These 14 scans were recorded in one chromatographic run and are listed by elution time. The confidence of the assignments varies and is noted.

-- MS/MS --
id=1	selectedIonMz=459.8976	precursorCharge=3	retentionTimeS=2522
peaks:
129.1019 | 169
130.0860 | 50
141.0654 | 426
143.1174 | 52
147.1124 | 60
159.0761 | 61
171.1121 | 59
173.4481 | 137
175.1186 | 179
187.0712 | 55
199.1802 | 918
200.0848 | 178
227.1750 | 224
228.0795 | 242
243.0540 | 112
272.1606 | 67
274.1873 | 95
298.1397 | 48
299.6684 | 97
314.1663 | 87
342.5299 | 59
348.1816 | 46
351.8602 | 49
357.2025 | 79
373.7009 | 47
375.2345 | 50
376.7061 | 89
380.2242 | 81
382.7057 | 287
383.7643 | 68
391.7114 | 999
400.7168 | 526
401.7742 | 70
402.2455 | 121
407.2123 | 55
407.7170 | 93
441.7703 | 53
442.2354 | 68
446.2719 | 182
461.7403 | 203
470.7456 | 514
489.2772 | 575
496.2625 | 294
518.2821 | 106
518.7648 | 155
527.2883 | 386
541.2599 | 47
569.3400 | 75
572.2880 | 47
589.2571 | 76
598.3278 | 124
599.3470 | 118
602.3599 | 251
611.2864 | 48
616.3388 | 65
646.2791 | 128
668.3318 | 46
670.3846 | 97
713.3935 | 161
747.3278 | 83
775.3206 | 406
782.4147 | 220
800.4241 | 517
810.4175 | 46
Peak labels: 175.1186 (y1), 274.1873 (y2), 402.2455 (y3), 489.2772 (y4), 602.3599 (y5), 589.2571 (b5), 646.2791 (b6), 775.3206 (b7), 713.3935 (y6-H2O), 357.2025 (y6-H2O++), 747.3278 (a7)
Best hit: SSREEGELSQVR selected as M+1 (0.99)
Chemical formula: C54H93N19O23
Order not fixed by the main ion series: S1-E5

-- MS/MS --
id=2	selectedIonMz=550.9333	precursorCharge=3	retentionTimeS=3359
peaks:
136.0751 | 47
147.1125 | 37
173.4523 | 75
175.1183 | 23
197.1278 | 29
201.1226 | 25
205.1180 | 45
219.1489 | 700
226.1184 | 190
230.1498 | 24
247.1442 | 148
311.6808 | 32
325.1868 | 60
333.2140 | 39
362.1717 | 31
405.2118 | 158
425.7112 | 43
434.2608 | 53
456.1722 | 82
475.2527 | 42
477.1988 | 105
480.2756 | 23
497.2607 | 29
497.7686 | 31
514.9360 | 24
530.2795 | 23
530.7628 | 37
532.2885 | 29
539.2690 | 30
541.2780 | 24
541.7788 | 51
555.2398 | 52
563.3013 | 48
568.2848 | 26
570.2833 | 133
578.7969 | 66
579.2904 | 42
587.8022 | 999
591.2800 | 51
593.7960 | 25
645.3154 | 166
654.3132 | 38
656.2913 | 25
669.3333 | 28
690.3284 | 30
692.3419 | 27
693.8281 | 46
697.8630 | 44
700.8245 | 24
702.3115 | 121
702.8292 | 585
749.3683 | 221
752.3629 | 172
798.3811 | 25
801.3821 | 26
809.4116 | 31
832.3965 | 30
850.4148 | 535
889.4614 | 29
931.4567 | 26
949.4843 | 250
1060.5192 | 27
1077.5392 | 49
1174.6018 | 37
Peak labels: 147.1125 (y1), 333.2140 (y2), 434.2608 (y3), 563.3013 (y4), 692.3419 (y5), 749.3683 (y6), 850.4148 (y7), 425.7112 (y7++), 949.4843 (y8), 1077.5392 (y9), 1174.6018 (y10), 587.8022 (y10++), 645.3154 (y11++), 702.8292 (y12++), 752.3629 (y13++), 247.1442 (b2), 362.1717 (b3), 477.1988 (b4), 702.3115 (b6), 801.3821 (b7), 1060.5192 (y9-NH3), 530.7628 (y9-NH3++), 578.7969 (y10-H2O++), 579.2904 (y10-NH3++), 693.8281 (y12-H2O++), 219.1489 (a2), 201.1226 (VT internal), 226.1184 (PQ internal), 325.1868 (PQV internal), 456.1722 (DDPQ internal)
Best hit: FVDDPQVTGEETK[+58.0055]K (0.40) / FVDDPQVTGEETKK[+58.0055] (0.35) / other (0.25)
Too few site-determining ions to place the modification firmly.

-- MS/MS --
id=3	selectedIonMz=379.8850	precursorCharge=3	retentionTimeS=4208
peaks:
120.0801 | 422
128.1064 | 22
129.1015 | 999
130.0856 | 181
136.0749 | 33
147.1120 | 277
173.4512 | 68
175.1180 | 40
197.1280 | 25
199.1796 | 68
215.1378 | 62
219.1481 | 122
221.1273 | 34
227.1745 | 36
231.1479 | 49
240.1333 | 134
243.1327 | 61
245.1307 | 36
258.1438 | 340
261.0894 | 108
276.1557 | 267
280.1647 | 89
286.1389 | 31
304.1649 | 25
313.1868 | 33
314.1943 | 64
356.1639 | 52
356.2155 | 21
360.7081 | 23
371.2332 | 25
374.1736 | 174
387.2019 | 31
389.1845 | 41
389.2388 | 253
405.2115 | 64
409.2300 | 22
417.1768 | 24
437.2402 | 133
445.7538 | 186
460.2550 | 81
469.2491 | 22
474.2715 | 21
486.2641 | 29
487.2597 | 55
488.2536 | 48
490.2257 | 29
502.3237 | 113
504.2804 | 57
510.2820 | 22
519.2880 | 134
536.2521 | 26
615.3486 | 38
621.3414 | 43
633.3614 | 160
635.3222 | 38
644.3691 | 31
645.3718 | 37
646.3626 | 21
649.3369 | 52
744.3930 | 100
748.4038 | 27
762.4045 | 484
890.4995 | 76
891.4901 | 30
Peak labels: 147.1120 (y1), 276.1557 (y2), 389.2388 (y3), 502.3237 (y4), 633.3614 (y5), 762.4045 (y6), 890.4995 (y7), 445.7538 (y7++), 519.2880 (y8++), 504.2804 (b4), 635.3222 (b5), 748.4038 (b6), 129.1015 (y1-H2O), 130.0856 (y1-NH3), 258.1438 (y2-H2O), 615.3486 (y5-H2O), 744.3930 (y6-H2O), 437.2402 (y7-NH3++), 510.2820 (y8-H2O++), 219.1481 (a2), 199.1796 (LI-CO internal), 215.1378 (IE-CO internal), 227.1745 (LI internal), 243.1327 (IE internal), 245.1307 (ML internal), 261.0894 (EM internal), 356.1639 (EML-H2O internal), 356.2155 (LIE internal), 374.1736 (EML internal), 387.2019 (FKE-H2O internal), 389.1845 (KEM internal), 405.2115 (FKE internal), 487.2597 (EMLI internal), 536.2521 (FKEM internal), 120.0801 (imm(F))
Best hit: VFKEMLIEK selected as M+1 (0.99)
Chemical formula: C53H89N11O14S
Order not fixed by the main ion series: none

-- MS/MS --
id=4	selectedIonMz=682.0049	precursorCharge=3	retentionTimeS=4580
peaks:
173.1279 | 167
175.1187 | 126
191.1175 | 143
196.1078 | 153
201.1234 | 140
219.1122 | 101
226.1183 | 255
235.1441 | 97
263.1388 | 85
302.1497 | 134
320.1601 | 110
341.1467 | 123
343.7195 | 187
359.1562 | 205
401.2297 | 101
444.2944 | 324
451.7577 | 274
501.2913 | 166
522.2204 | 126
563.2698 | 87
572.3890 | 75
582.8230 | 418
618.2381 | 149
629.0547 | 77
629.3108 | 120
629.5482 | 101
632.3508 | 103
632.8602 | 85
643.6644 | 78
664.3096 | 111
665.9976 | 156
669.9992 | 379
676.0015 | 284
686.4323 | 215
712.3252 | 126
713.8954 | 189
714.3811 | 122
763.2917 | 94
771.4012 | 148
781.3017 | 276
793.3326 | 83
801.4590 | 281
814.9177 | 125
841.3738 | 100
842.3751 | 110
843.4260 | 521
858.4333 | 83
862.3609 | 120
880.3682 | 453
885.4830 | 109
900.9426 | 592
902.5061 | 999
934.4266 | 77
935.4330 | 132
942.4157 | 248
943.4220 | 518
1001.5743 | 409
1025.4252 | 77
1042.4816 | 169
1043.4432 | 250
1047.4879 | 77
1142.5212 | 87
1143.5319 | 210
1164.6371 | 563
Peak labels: 175.1187 (y1), 444.2944 (y4), 572.3890 (y5), 686.4323 (y6), 343.7195 (y6++), 801.4590 (y7), 401.2297 (y7++), 902.5061 (y8), 451.7577 (y8++), 1001.5743 (y9), 501.2913 (y9++), 1164.6371 (y10), 582.8230 (y10++), 632.3508 (y11++), 713.8954 (y12++), 771.4012 (y13++), 814.9177 (y14++), 843.4260 (y15++), 900.9426 (y16++), 643.6644 (y17+++), 359.1562 (b3), 618.2381 (b6), 781.3017 (b7), 880.3682 (b8), 522.2204 (b9++), 885.4830 (y8-NH3), 226.1183 (b2-H2O), 341.1467 (b3-H2O), 763.2917 (b7-H2O), 862.3609 (b8-H2O), 1025.4252 (b9-H2O), 676.0015 (precursor-H2O+++), 173.1279 (VT-CO internal), 201.1234 (VT internal), 235.1441 (YV-CO internal), 263.1388 (YV internal)
Best hit: [+27.9949]-SKDGSDYVYVTDNKGVIR (0.50) / S[+27.9949]KDGSDYVYVTDNKGVIR (0.40)
Too few site-determining ions to place the modification firmly.
Protein: Glucan-binding YG repeat protein (ABID13_002364, A0ABV2FXG7)
Location: 560-577

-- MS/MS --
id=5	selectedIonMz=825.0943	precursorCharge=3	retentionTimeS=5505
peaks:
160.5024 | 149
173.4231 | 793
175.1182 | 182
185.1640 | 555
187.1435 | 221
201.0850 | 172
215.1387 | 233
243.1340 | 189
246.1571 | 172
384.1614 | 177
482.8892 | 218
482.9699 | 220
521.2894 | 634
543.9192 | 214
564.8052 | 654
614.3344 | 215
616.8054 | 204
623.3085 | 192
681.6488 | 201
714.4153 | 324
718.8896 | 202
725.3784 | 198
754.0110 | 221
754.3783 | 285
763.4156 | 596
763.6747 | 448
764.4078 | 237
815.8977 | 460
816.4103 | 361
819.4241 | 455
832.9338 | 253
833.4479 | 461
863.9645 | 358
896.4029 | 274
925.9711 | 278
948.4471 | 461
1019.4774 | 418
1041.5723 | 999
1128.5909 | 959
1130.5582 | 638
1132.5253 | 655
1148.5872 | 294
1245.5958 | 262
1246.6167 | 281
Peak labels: 1041.5723 (y9), 521.2894 (y9++), 1128.5909 (y10), 564.8052 (y10++), 614.3344 (y11++), 863.9645 (y16++), 1130.5582 (y20++), 1132.5253 (b10), 1245.5958 (b11), 623.3085 (b11++), 185.1640 (a2)
Best hit: VIDEC[+58.0055]KGTVELVSPEGDRINLK selected as M+1 (0.90)
Protein: Polya polymerase (CLOSTASPAR_03277, C0D1Y8)
Location: 15-36

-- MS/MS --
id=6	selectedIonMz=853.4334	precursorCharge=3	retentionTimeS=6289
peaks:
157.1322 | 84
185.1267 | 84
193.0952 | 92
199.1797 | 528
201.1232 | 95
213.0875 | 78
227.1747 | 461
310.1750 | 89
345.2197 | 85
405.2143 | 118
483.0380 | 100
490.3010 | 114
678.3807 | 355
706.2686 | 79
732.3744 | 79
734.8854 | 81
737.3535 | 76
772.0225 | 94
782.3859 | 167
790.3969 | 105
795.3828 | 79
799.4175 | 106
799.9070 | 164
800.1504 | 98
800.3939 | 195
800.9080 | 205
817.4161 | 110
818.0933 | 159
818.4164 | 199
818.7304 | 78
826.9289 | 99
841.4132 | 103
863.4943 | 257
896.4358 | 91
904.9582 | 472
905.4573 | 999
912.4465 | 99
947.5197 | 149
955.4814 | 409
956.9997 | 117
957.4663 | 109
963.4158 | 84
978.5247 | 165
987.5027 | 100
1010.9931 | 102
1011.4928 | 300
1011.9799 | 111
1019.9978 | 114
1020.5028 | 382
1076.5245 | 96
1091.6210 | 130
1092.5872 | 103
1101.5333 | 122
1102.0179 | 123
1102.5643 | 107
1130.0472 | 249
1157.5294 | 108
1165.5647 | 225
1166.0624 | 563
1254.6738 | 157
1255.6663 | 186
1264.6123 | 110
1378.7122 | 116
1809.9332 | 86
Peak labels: 310.1750 (y2), 678.3807 (y6), 863.4943 (y8), 978.5247 (y9), 1091.6210 (y10), 1254.6738 (y11), 904.9582 (y17++), 955.4814 (y18++), 1019.9978 (y19++), 1101.5333 (y20++), 1130.0472 (y21++), 1165.5647 (y22++), 227.1747 (b2), 790.3969 (y15-NH3++), 896.4358 (y17-NH3++), 1010.9931 (y19-H2O++), 1011.4928 (y19-NH3++), 199.1797 (a2), 405.2143 (LAGY internal), 905.4573 (y17++ iso1), 1020.5028 (y19++ iso1), 1166.0624 (y22++ iso1), 1255.6663 (y11 iso1)
Best hit: ILAGYETPDEGGVYLDGKPLSAYK selected as M+2 (0.99)
Chemical formula: C117H178N26O38
Protein: ABC transporter, ATP-binding protein (CLOSTASPAR_05206, C0D7F9)
Location: 49-72
Order not fixed by the main ion series: P8-V13, G17-K18, P19-A22, Y23-K24

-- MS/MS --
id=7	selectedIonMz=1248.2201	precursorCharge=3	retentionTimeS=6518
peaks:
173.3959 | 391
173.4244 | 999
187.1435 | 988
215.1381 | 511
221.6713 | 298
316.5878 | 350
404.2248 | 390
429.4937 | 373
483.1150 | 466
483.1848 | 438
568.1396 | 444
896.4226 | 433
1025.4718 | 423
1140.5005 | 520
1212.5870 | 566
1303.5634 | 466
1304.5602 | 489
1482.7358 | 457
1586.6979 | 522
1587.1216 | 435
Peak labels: 404.2248 (y3), 896.4226 (y9), 1025.4718 (y10), 1140.5005 (y11), 1303.5634 (y12), 215.1381 (b2), 187.1435 (a2), 1304.5602 (y12 iso1)
Best hit: TIVDAALDTEDRPDGFDTYGSGAAYDEGTGGGYTQR selected as M+1 (0.60) / other (0.40)

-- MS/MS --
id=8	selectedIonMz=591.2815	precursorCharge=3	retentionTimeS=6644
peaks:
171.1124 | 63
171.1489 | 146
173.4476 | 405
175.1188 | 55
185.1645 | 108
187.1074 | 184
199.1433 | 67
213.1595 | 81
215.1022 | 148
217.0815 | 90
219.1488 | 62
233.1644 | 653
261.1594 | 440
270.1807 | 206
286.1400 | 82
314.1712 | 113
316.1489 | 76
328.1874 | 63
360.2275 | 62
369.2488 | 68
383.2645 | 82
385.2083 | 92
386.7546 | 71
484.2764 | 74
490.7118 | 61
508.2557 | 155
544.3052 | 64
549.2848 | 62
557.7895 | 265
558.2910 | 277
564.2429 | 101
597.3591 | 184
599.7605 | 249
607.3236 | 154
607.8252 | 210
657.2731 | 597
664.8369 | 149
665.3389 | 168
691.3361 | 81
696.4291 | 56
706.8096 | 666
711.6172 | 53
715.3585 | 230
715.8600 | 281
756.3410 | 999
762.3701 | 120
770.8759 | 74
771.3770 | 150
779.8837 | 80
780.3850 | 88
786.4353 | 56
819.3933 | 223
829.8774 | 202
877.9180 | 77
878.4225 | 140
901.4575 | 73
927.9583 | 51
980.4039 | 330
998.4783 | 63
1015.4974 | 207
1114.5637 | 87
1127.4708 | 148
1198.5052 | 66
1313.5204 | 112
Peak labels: 175.1188 (y1), 691.3361 (y5), 762.3701 (y6), 819.3933 (y7), 980.4039 (y8), 490.7118 (y8++), 1127.4708 (y9), 564.2429 (y9++), 1198.5052 (y10), 599.7605 (y10++), 657.2731 (y11++), 706.8096 (y12++), 756.3410 (y13++), 829.8774 (y14++), 261.1594 (b2), 360.2275 (b3), 233.1644 (a2), 171.1489 (VV-CO internal), 187.1074 (VD-CO internal), 199.1433 (VV internal), 215.1022 (VD internal), 217.0815 (DT internal), 286.1400 (VDA internal), 314.1712 (VVD internal), 385.2083 (VVDA internal)
Best hit: LFVVDAFC[+58.0055]GANK[+58.0055]DTR (0.35) / other (0.65)

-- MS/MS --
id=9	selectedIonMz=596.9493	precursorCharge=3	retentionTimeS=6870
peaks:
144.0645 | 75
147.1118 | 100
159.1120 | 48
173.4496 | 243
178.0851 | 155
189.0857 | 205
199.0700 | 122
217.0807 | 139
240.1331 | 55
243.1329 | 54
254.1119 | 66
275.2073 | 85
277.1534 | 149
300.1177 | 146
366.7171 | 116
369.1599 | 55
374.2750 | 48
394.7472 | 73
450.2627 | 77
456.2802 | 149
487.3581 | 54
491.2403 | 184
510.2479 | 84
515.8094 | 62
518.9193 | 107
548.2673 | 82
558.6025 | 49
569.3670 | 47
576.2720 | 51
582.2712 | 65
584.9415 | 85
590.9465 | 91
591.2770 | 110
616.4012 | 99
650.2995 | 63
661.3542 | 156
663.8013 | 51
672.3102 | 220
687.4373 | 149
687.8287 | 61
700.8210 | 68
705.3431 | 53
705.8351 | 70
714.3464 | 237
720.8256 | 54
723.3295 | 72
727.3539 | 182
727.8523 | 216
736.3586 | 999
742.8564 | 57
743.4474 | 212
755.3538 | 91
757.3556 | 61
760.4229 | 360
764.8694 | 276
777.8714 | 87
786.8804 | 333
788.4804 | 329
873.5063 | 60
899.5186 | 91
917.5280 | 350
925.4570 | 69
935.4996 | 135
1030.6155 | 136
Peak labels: -
Best hit: no peptide assigned

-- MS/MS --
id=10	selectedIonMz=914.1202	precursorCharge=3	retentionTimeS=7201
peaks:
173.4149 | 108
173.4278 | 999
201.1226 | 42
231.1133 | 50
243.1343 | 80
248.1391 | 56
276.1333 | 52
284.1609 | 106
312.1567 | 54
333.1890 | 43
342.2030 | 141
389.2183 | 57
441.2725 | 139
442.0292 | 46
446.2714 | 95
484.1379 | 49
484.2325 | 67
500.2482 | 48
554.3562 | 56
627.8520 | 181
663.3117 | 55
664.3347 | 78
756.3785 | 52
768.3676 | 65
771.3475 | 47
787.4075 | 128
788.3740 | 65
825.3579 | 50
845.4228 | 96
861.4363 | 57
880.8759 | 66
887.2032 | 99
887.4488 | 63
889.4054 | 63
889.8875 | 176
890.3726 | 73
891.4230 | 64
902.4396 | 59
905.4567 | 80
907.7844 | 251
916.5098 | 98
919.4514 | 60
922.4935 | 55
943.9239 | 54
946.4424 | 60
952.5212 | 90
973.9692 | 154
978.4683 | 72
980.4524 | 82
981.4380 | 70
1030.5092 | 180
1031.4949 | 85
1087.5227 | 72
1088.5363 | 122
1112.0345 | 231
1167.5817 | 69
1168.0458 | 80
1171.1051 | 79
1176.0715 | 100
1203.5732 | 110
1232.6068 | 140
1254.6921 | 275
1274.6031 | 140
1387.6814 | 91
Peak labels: 664.3347 (y5), 787.4075 (y13++), 973.9692 (y16++), 1030.5092 (y17++), 1112.0345 (y18++), 1176.0715 (y19++), 1232.6068 (y20++), 276.1333 (b2), 389.2183 (b3), 500.2482 (b4-NH3), 663.3117 (b5-NH3), 905.4567 (b7-NH3), 1274.6031 (b21-NH3++), 248.1391 (a2), 907.7844 (precursor-H2O+++)
Best hit: QFIQYLEEDNRPQVSLDVNFER selected as M+1 (0.90)
Chemical formula: C121H183N33O40
Protein: Aspartate-semialdehyde dehydrogenase (asd, C0D089)
Location: 290-311
Order not fixed by the main ion series: Q1-F2, E7-D9, N10-D17, V18-R22

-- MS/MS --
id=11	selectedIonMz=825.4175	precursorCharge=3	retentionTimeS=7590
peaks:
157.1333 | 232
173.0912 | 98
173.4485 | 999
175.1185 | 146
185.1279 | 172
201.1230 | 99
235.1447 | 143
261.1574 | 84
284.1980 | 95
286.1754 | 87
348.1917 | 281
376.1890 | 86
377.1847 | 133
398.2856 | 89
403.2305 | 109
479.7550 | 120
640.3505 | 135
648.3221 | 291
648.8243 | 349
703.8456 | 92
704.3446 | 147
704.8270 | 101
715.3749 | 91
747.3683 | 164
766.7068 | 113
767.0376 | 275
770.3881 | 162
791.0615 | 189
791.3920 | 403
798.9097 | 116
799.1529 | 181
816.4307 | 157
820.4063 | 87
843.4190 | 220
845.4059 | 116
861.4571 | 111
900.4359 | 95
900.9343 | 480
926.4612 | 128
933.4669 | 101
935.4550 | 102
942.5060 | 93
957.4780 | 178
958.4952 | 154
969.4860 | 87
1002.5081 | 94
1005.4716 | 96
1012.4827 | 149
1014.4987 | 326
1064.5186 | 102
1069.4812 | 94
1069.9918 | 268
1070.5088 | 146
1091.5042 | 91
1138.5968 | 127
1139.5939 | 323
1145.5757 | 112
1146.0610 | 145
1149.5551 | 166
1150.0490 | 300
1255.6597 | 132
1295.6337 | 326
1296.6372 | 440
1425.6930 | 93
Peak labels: 175.1185 (y1), 403.2305 (y3), 747.3683 (y7), 1295.6337 (y12), 648.3221 (y12++), 900.4359 (y16++), 185.1279 (b2), 348.1917 (b3), 1150.0490 (b21++), 843.4190 (y8-NH3), 703.8456 (y13-H2O++), 1005.4716 (y18-NH3++), 969.4860 (b18-H2O++), 157.1333 (a2), 376.1890 (IDF internal), 377.1847 (YVN internal), 648.8243 (y12++ iso1), 704.3446 (y13-H2O++ iso1), 900.9343 (y16++ iso1), 1296.6372 (y12 iso1)
Best hit: AIYVNIDFLEPNSHISAADLDR selected as M+1 (0.80) / other (0.20)

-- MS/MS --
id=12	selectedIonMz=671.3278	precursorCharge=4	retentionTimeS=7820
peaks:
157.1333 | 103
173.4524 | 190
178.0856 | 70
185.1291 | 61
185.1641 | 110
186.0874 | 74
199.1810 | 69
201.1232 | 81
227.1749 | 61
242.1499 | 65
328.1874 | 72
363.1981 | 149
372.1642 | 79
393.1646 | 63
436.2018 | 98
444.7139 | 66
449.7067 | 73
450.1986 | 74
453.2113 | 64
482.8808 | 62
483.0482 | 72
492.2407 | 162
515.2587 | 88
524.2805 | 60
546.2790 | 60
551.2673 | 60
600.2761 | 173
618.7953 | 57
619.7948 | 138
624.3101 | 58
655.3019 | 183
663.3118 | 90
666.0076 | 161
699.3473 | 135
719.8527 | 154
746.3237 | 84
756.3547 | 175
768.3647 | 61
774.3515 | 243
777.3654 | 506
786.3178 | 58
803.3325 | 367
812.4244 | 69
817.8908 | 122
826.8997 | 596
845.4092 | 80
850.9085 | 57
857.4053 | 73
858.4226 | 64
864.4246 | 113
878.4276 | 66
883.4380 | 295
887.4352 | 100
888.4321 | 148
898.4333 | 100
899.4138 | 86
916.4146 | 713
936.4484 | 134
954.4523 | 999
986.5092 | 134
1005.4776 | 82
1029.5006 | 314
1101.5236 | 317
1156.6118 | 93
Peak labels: 363.1981 (y3), 492.2407 (y4), 655.3019 (y5), 756.3547 (y6), 857.4053 (y7), 954.4523 (y8), 1101.5236 (y9), 551.2673 (y9++), 619.7948 (y10++), 663.3118 (y11++), 719.8527 (y12++), 777.3654 (y13++), 826.8997 (y14++), 883.4380 (y15++), 936.4484 (y8-H2O), 768.3647 (y13-H2O++), 817.8908 (y14-H2O++), 199.1810 (LL-CO internal), 201.1232 (LS internal), 227.1749 (LL internal), 328.1874 (LVD internal), 372.1642 (SHF internal), 453.2113 (DLSH internal)
Best hit: MTHNNFGLLVDLSHFPTTYETSR selected as M+2 (0.85) / MTHNN[+0.9840]FGLLVDLSHFPTTYETSR selected as M+1 (0.05) / MTHN[+0.9840]NFGLLVDLSHFPTTYETSR selected as M+1 (0.05)
The 1 Da shift has two readings: isotope or deamidation.
Chemical formula: C119H178N32O37S
Protein: Sugar phosphate isomerase/epimerase (ABID13_003335, A0A3E2V5I6)
Location: 179-201
Order not fixed by the main ion series: M1-L8, T21-R23

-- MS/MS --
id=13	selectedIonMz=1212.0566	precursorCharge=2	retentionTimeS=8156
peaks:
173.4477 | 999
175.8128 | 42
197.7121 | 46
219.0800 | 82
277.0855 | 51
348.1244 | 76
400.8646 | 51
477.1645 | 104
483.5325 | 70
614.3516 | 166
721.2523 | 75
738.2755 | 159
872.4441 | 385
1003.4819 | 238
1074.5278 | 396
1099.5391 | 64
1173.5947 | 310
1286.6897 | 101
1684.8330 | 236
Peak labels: 614.3516 (y6), 872.4441 (y10), 1003.4819 (y11), 1074.5278 (y12), 1173.5947 (y13), 1286.6897 (y14), 1684.8330 (y17), 219.0800 (b2), 348.1244 (b3), 477.1645 (b4), 738.2755 (b6), 721.2523 (b6-NH3), 277.0855 (M[+15.9949]E internal)
Best hit: AM[+15.9949]EEFNPDWIVAMGGGSPIDAAK selected as M+1 (0.90)
Chemical formula: C106H160N26O35S2
Protein: Alcohol dehydrogenase class IV (ABID13_000477, A0A3E2VK13)
Location: 77-99
Order not fixed by the main ion series: A1-M2, F5-N6, P7-W9, G14-S17, P18-K23

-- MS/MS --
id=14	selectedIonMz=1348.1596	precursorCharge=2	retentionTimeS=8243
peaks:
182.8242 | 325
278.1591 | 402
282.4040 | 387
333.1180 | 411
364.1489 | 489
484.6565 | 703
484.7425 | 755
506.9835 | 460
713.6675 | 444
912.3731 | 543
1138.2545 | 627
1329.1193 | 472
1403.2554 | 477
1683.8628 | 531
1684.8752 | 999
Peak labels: 1683.8628 (y16), 364.1489 (b3), 912.3731 (b8), 1684.8752 (y16 iso1)
Best hit: AYEAAYNEVPLQFGAGAYDAVYAIK selected as M+1 (0.60) / other (0.40)

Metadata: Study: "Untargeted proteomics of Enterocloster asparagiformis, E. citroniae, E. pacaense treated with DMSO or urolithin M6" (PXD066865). The protease here was trypsin. Spectrometer: Orbitrap Fusion.